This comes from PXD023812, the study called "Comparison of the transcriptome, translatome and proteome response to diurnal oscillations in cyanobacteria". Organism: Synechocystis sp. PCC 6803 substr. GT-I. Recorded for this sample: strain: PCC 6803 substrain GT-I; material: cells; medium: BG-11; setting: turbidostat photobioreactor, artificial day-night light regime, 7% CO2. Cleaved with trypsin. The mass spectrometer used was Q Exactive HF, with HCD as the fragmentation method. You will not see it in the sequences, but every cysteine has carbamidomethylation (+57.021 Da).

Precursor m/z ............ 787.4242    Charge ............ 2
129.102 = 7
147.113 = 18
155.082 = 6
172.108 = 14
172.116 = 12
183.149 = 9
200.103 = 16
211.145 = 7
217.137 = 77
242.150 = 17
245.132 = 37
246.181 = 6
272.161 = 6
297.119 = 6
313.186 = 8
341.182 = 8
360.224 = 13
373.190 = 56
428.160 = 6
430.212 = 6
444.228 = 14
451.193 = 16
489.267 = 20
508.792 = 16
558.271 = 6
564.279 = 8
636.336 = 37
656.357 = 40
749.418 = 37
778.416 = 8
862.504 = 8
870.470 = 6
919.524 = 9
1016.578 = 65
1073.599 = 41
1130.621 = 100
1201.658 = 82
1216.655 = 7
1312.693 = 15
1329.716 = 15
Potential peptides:
1) MLQAGGPGLLFENVK (confidence 0.99)
Modifications: none
Molecular formula: C71H116N18O20S
Calculated mass: 1572.8334 Da
Precursor mass error: +0.3 ppm
Intensity explained: 89%
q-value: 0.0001
Organism: Synechocystis sp.
Ions assigned:
129.102 = 7 "y1-H2O"
147.113 = 18 "y1"
155.082 = 6 "int. GP"
172.108 = 14 "int. QA-CO"
172.116 = 12 "unknown"
183.149 = 9 "unknown"
200.103 = 16 "int. QA"
211.145 = 7 "unknown"
217.137 = 77 "a2"
242.150 = 17 "int. LQ"
245.132 = 37 "b2"
246.181 = 6 "y2"
272.161 = 6 "unknown"
297.119 = 6 "unknown"
313.186 = 8 "int. LQA"
341.182 = 8 "unknown"
360.224 = 13 "y3"
373.190 = 56 "b3"
428.160 = 6 "unknown"
430.212 = 6 "unknown"
444.228 = 14 "b4"
451.193 = 16 "unknown"
489.267 = 20 "y4"
508.792 = 16 "y9^2"
558.271 = 6 "b6"
564.279 = 8 "unknown"
636.336 = 37 "y5"
656.357 = 40 "y13-H2O^2"
749.418 = 37 "y6"
778.416 = 8 "parent-H2O^2"
862.504 = 8 "y7"
870.470 = 6 "unknown"
919.524 = 9 "y8"
1016.578 = 65 "y9"
1073.599 = 41 "y10"
1130.621 = 100 "y11"
1201.658 = 82 "y12"
1216.655 = 7 "unknown"
1312.693 = 15 "y13-NH3"
1329.716 = 15 "y13"